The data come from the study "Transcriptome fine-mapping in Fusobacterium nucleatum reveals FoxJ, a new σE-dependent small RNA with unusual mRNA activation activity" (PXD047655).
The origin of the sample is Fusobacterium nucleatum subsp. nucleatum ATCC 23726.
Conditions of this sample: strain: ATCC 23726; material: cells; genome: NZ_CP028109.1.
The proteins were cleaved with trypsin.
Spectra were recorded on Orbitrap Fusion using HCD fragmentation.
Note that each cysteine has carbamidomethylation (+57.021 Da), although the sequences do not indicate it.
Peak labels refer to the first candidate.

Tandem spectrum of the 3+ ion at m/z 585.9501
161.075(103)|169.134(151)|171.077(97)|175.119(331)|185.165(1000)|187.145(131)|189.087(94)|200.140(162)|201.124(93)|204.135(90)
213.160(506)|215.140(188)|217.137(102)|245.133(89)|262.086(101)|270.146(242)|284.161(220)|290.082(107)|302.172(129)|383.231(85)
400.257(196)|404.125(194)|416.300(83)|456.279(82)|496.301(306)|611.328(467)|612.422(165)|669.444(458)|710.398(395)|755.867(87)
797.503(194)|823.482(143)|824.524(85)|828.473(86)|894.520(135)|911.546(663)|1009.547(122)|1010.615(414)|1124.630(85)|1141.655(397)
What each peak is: y1 at 175.119, a2 at 262.086, b2 at 290.082, b3 at 404.125, y4 at 496.301, y5 at 611.328, y6 at 710.398, y7 at 823.482, y9 at 1009.547
Best match: CENITEGEIVDAIHR
Confidence: confident, 99%
Modified residues: only the fixed ones
Precursor error: +1.5 ppm
Cleavages seen: 8 of 14
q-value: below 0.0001
Protein match: FAD dependent oxidoreductase (glpO, D5RC44)
Organism: Fusobacterium nucleatum
Observed mass: 1754.828 Da
Order taken from the database: C1-E2, I4-E6, G7-E8, A12-H14
Looks chimeric with: LVVSTIMVNQGPVLKR [z=3] - b2 at 213.160, y3 at 416.300, y5 at 612.422, y6 at 669.444, y7 at 797.503, y8 at 911.546, y9 at 1010.615, y10 at 1141.655